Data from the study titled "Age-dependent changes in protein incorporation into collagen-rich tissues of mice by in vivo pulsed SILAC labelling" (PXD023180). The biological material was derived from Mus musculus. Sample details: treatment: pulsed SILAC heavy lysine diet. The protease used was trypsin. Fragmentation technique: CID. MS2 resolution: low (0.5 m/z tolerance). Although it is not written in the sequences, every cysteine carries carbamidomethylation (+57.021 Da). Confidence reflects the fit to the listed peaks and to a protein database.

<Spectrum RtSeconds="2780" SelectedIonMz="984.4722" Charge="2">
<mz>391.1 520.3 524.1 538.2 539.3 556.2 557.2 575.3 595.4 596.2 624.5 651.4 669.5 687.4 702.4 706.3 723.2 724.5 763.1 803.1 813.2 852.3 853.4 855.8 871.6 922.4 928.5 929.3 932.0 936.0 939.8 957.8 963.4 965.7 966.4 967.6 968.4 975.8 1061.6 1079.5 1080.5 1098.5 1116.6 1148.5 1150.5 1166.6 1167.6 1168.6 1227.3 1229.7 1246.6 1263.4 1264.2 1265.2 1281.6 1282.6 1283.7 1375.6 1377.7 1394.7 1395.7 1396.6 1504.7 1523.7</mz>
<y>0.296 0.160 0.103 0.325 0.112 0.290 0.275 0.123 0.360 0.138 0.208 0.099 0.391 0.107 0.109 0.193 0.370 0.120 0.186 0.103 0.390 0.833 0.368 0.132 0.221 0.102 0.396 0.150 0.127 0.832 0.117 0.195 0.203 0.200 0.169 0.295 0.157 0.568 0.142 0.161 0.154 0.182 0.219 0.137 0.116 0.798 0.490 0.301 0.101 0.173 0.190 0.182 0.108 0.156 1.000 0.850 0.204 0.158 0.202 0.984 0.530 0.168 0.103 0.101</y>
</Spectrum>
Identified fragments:
| m/z | ion |
|---|---|
| 595.4 | y_5 |
| 723.2 | y_6 +Q |
| 852.3 | y_7 +E |
| 965.7 | y_8 +I |
| 1079.5 | y_9 +N |
| 1166.6 | y_10 +S |
| 1281.6 | y_11 +D |
| 1394.7 | y_12 +I |
| 1523.7 | y_13 +E |
| 813.2 | y_14(2+) +T |
| 687.4 | b_6 |
| 1116.6 | b_10 |
| 1504.7 | b_13 +EQM |
| 706.3 | y_6-17 |
| 1061.6 | y_9-18 |
| 1148.5 | y_10-18 |
| 1377.7 | y_12-17 |
| 556.2 | b_5-18 |
| 669.5 | b_6-18 |
| 1098.5 | b_10-18 |
| 975.8 | precursor-18(2+) |
| 596.2 | y_5 M+1 |
| 853.4 | y_7 M+1 |
| 1167.6 | y_10 M+1 |
| 1282.6 | y_11 M+1 |
| 1395.7 | y_12 M+1 |
Proposed peptide: ELTTEIDSNIEQMSSHK[Label:13C(6)]
ID confidence: 99%
Formula: C74[13C]6H132N22O33S
Precursor mass error: +2.5 ppm
Share of listed intensity explained: 58%
Protein match: Keratin, type I cytoskeletal 10 (Krt10, P02535)
Residues: 344-360
Observed mass: 1966.930 Da
Order not shown by the fragments: E1-T3, S14-K17